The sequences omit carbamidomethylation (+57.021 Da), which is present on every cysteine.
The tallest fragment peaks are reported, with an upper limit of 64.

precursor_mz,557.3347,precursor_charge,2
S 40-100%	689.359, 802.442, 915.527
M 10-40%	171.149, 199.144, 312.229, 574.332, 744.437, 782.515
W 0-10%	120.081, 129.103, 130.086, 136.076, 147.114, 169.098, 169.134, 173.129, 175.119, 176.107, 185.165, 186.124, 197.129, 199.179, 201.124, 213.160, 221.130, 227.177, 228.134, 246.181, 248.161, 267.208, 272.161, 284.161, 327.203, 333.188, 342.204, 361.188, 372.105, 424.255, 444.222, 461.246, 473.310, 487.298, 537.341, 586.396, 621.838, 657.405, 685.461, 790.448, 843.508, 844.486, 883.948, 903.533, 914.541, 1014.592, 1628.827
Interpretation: VVILDIQGTR
ID confidence: very high, 99%
Also possible: none
Molecular formula: C49H88N14O15 | Error: -0.5 ppm | Share of listed intensity explained: 66% | Backbone bonds with an ion: 8 of 9 | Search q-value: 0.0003 | Protein: 3-hydroxyacyl-CoA dehydrogenase type-2 (LOC113499443, A0A7E5W515) | Location: 31-40 | Neutral mass: 1112.655 Da | Residues whose order the peaks leave open: G8-T9
Peak identities:
- 171.149: a2
- 175.119: y1
- 185.165: int. VI-CO
- 199.144: b2
- 199.179: int. IL-CO
- 213.160: int. VI
- 227.177: int. IL
- 312.229: b3
- 333.188: y3
- 342.204: int. ILD
- 444.222: y4-NH3
- 461.246: y4
- 574.332: y5
- 689.359: y6
- 802.442: y7
- 915.527: y8
- 1014.592: y9

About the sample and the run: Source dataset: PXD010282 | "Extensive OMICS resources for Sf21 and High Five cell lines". The study's record names Spodoptera frugiperda and Trichoplusia ni. Cleaved with trypsin. Fragment m/z values are singly charged equivalents where a charge could be assigned, and as recorded otherwise.